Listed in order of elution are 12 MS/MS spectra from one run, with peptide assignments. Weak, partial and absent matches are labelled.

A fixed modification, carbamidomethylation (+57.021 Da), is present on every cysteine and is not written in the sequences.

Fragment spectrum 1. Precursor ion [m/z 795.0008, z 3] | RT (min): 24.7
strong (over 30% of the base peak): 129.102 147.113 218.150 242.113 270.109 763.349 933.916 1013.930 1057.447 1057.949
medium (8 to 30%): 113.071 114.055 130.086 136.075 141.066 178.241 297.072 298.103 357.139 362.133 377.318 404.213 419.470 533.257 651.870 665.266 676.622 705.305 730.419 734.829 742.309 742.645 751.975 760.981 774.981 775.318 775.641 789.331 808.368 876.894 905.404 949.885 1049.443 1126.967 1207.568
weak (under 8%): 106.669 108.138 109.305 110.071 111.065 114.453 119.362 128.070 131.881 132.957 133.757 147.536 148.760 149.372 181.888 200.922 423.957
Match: (+26)-NESCGGHFREEYQTEEGEAK
ID confidence: 0.85
Other possibilities: none of these, 0.15
Theoretical neutral mass: 2381.9819 Da; Protein's organism: Prevotella intermedia
Peak identities: 110.071 -> H immonium | 113.071 -> a1 | 129.102 -> y1-H2O | 130.086 -> y1-NH3 | 136.075 -> Y immonium | 141.066 -> b1 | 147.113 -> y1 | 218.150 -> y2 | 242.113 -> a2 | 270.109 -> b2 | 357.139 -> b3 | 404.213 -> y4 | 533.257 -> y5 | 665.266 -> b11^2 | 705.305 -> y18^3 | 734.829 -> y12^2 | 763.349 -> y7 | 789.331 -> precursor-NH3^3 | 808.368 -> y13^2 | 876.894 -> y14^2 | 905.404 -> y15^2 | 933.916 -> y16^2 | 1013.930 -> y17^2 | 1057.447 -> y18^2 | 1057.949 -> y18^2 13C

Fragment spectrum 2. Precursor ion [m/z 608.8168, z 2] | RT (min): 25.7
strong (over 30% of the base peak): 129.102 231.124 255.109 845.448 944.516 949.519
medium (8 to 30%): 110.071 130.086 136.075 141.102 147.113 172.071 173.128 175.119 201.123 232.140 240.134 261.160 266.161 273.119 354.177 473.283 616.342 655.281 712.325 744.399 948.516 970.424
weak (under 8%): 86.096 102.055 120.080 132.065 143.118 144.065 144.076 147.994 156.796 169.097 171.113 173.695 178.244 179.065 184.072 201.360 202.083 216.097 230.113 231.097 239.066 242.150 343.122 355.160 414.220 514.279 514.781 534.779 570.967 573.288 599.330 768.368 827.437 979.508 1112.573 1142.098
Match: NGTVTQE(me)QLGR
ID confidence: 0.90
Theoretical neutral mass: 1215.6208 Da; Protein's organism: Prevotella intermedia
Peak identities: 86.096 -> L/I immonium | 143.118 -> internal LG-CO | 144.076 -> a2 | 171.113 -> internal LG | 172.071 -> b2 | 173.128 -> internal TV-CO | 175.119 -> y1 | 201.123 -> internal TV | 230.113 -> internal TQ | 232.140 -> y2 | 242.150 -> internal QL | 255.109 -> b3-H2O | 273.119 -> b3 | 354.177 -> b4-H2O | 355.160 -> b4-NH3 | 414.220 -> y7-H2O^2 | 473.283 -> y4 | 514.279 -> y9-H2O^2 | 514.781 -> y9-H2O^2 13C | 616.342 -> y5 | 744.399 -> y6 | 827.437 -> y7-H2O | 845.448 -> y7 | 944.516 -> y8

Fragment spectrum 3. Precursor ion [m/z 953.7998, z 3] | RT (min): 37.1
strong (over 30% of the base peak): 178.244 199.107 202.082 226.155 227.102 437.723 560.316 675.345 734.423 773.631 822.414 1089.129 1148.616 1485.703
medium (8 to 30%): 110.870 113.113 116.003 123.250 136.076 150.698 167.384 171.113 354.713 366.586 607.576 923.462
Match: SNVNPKPNPSLPEPTYSNTFN(deam)GTGGIR
ID confidence: 0.90
Theoretical neutral mass: 2858.3835 Da
Peak identities: 136.076 -> Y immonium | 171.113 -> internal GI | 199.107 -> internal PT | 202.082 -> b2 | 226.155 -> internal PK | 227.102 -> internal PE | 560.316 -> y6 | 675.345 -> y7 | 822.414 -> y8 | 923.462 -> y9 | 1148.616 -> b11 | 1485.703 -> y14

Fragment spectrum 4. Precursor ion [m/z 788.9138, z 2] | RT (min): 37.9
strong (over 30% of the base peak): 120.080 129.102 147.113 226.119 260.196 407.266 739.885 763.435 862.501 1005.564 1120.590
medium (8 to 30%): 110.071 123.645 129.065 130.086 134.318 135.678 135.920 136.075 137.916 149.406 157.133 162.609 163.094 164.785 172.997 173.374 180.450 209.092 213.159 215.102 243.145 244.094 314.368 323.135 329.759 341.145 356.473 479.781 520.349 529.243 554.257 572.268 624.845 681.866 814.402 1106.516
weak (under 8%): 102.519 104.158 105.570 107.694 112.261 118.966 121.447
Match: VDNKDE(me)VNELFIK
ID confidence: 0.90
Theoretical neutral mass: 1575.8144 Da
Peak identities: 120.080 -> F immonium | 129.102 -> y1-H2O | 130.086 -> y1-NH3 | 147.113 -> y1 | 215.102 -> b2 | 243.145 -> internal NK | 244.094 -> internal NE | 260.196 -> y2 | 407.266 -> y3 | 520.349 -> y4 | 529.243 -> b9^2 | 554.257 -> b5-H2O | 572.268 -> b5 | 624.845 -> y10^2 | 681.866 -> y11^2 | 763.435 -> y6 | 814.402 -> b7 | 862.501 -> y7 | 1005.564 -> y8 | 1120.590 -> y9

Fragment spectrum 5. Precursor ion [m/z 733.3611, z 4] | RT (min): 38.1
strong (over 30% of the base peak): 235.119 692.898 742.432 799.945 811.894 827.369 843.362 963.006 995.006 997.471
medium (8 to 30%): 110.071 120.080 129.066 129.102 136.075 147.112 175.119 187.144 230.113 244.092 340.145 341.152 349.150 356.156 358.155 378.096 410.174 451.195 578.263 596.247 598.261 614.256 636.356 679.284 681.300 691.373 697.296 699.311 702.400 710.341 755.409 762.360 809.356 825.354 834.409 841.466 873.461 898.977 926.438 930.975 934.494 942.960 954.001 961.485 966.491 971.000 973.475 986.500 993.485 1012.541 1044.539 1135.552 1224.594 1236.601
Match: unidentified

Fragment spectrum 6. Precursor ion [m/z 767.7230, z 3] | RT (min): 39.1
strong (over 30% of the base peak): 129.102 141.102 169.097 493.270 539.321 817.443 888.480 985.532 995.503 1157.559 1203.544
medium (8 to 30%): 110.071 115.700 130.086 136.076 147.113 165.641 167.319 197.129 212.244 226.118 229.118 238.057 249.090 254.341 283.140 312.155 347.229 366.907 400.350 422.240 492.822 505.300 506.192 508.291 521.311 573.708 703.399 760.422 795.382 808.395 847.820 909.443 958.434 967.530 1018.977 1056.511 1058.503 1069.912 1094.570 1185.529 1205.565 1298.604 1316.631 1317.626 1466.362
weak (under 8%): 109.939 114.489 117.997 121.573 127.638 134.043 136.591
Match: IDAGW(ox)HVYSTGLPAGGPTSASIK
ID confidence: 0.60
Other possibilities: IDAGWH(ox)VYSTGLPAGGPTSASIK, 0.10; none of these, 0.30
Same sequence; the site is what is uncertain.
Peak identities, taking the likeliest candidate: 110.071 -> H immonium | 129.102 -> y1-H2O | 130.086 -> y1-NH3 | 136.076 -> Y immonium | 141.102 -> internal PA-CO | 147.113 -> y1 | 169.097 -> internal PA | 226.118 -> internal PAG | 229.118 -> b2 | 283.140 -> internal PAGG | 347.229 -> y3 | 493.270 -> y11^2 | 505.300 -> y5 | 703.399 -> y7 | 760.422 -> y8 | 795.382 -> b7 | 817.443 -> y9 | 888.480 -> y10 | 967.530 -> y11-H2O | 985.532 -> y11 | 1185.529 -> b11-H2O | 1203.544 -> b11 | 1316.631 -> b12 | 1317.626 -> b12 13C

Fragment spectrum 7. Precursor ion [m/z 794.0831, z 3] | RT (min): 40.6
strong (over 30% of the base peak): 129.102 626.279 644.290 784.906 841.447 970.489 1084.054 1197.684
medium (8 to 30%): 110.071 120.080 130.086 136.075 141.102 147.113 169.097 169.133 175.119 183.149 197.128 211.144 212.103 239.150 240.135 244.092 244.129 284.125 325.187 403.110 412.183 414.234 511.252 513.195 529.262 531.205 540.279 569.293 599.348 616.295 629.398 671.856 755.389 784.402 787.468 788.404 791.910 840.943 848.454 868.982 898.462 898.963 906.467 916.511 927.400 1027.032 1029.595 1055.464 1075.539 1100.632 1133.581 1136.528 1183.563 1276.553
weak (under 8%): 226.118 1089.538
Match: DN(deam)GDKIPADQKPAIESALQQLK
ID confidence: 0.95
Theoretical neutral mass: 2379.2282 Da; Protein's organism: Prevotella intermedia
Peak identities: 129.102 -> y1-H2O | 130.086 -> y1-NH3 | 147.113 -> y1 | 284.125 -> internal PAD | 403.110 -> b4 | 412.183 -> internal PADQ | 414.234 -> internal GDKI | 513.195 -> b5-H2O | 531.205 -> b5 | 540.279 -> internal PADQK | 569.293 -> internal PAIESA | 599.348 -> y11^2 | 616.295 -> a6 | 626.279 -> b6-H2O | 629.398 -> y5 | 644.290 -> b6 | 787.468 -> y7 | 788.404 -> precursor-NH3^3 | 868.982 -> y16^2 | 916.511 -> y8 | 927.400 -> b9 | 1029.595 -> y9 | 1055.464 -> b10 | 1100.632 -> y10 | 1183.563 -> b11 | 1197.684 -> y11

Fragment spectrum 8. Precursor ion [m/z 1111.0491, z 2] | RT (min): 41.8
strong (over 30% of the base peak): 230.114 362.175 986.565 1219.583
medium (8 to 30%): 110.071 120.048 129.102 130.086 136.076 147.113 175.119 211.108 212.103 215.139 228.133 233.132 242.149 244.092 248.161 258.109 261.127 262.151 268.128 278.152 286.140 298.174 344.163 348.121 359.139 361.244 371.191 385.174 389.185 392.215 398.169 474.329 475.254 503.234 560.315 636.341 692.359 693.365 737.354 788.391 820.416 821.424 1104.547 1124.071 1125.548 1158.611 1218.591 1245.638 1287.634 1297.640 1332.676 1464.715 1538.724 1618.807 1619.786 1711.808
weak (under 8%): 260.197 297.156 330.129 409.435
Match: TLM(ox)LQNATIN(deam)SEDNNAILTK
ID confidence: 0.90
Theoretical neutral mass: 2220.0944 Da
Peak identities: 129.102 -> y1-H2O | 130.086 -> y1-NH3 | 147.113 -> y1 | 215.139 -> b2 | 248.161 -> y2 | 298.174 -> b3-CH4SO | 344.163 -> b3-H2O | 361.244 -> y3 | 362.175 -> b3 | 389.185 -> internal M(ox)LQ | 474.329 -> y4 | 475.254 -> b4 | 788.391 -> b7 | 1104.547 -> y10 | 1219.583 -> y11 | 1332.676 -> y12 | 1618.807 -> y15

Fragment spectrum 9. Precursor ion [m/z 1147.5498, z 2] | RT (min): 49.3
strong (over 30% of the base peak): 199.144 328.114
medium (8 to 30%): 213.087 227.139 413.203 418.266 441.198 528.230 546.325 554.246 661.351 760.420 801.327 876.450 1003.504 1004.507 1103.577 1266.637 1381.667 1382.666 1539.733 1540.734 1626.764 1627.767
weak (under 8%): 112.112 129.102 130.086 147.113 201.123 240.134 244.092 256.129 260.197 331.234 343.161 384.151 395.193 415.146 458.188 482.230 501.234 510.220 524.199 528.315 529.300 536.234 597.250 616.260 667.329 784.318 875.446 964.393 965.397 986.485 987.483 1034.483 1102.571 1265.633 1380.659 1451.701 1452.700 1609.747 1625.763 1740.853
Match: unknown

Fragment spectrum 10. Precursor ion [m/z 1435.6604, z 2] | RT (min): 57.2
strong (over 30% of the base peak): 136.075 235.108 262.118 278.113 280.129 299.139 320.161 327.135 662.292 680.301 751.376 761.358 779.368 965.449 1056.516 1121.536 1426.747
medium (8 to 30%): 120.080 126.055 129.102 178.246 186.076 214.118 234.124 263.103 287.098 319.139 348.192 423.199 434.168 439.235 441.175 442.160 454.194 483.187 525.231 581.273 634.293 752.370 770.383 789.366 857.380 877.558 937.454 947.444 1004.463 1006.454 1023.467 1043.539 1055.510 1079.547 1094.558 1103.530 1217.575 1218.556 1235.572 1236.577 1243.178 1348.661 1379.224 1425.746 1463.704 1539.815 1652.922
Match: (ac)-ADKDAHVWGVNLDGNNVNFGVYYNF
ID confidence: 0.40
Other possibilities: none of these, 0.60
Peak identities: 120.080 -> F immonium | 136.075 -> Y immonium | 214.118 -> internal VN | 262.118 -> y2-H2O | 263.103 -> y2-NH3 | 278.113 -> internal YN | 280.129 -> y2 | 287.098 -> internal DGN | 299.139 -> internal YY-CO | 319.139 -> internal NFG | 320.161 -> internal GVY | 327.135 -> internal YY | 423.199 -> internal DAHV | 441.175 -> internal YYN | 454.194 -> b4-H2O | 525.231 -> b5-H2O | 662.292 -> b6-H2O | 680.301 -> b6 | 751.376 -> a7 | 761.358 -> b7-H2O | 779.368 -> b7 | 937.454 -> a8 | 947.444 -> b8-H2O | 965.449 -> b8 | 1004.463 -> b9-H2O | 1023.467 -> y8 | 1103.530 -> b10-H2O | 1121.536 -> b10 | 1217.575 -> b11-H2O | 1218.556 -> b11-NH3 | 1235.572 -> b11 | 1236.577 -> y10 | 1348.661 -> b12 | 1463.704 -> b13

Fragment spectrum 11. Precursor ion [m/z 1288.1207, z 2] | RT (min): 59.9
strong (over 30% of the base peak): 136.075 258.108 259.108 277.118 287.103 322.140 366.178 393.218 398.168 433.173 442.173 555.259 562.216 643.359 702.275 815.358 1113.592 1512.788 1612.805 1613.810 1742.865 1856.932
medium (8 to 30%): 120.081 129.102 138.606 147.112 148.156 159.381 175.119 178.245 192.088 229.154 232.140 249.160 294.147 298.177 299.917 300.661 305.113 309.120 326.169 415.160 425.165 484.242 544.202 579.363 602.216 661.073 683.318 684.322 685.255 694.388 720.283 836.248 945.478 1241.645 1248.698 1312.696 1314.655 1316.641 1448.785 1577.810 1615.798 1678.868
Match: (ac)-DFQEGTLTEAEAQELIDHIVM(ox)K
ID confidence: 0.75
Other possibilities: none of these, 0.25
Peak identities: 120.081 -> F immonium | 129.102 -> y1-H2O | 147.112 -> y1 | 277.118 -> a2 | 287.103 -> b2-H2O | 294.147 -> y2 | 305.113 -> b2 | 366.178 -> internal IDH | 393.218 -> y3 | 415.160 -> b3-H2O | 433.173 -> b3 | 544.202 -> b4-H2O | 562.216 -> b4 | 579.363 -> y5-CH4SO | 602.216 -> b5-NH3 | 643.359 -> y5 | 694.388 -> y6-CH4SO | 702.275 -> b6-H2O | 720.283 -> b6 | 815.358 -> b7-H2O | 1113.592 -> y9 | 1241.645 -> y10 | 1248.698 -> y11-CH4SO | 1312.696 -> y11 | 1512.788 -> y13 | 1577.810 -> y14-CH4SO | 1678.868 -> y15-CH4SO | 1742.865 -> y15

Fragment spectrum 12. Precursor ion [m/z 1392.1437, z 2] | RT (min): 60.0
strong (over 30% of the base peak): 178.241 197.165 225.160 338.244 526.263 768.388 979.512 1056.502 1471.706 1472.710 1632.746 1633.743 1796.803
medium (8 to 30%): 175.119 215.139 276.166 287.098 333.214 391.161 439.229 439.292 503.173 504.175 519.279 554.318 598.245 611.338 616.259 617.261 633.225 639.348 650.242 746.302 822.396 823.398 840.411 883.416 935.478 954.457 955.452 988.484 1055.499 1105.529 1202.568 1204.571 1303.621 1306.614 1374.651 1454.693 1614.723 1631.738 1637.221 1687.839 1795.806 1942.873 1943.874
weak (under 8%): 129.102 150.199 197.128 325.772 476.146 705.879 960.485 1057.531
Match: none found

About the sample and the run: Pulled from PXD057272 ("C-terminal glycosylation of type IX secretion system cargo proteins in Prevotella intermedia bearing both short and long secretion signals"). In terms of species, the sample is from Prevotella intermedia ATCC 25611 = DSM 20706. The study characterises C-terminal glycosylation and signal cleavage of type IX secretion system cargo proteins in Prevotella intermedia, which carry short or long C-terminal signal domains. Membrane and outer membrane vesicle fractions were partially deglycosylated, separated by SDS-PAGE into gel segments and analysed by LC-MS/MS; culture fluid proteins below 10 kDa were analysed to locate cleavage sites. The sample: strain: ATCC 25611; medium: brain-heart infusion and tryptic soy broth with hemin, vitamin K and cysteine; time: 24 h growth. The proteins underwent trypsin digestion. Instrument for these spectra: Orbitrap Fusion Lumos.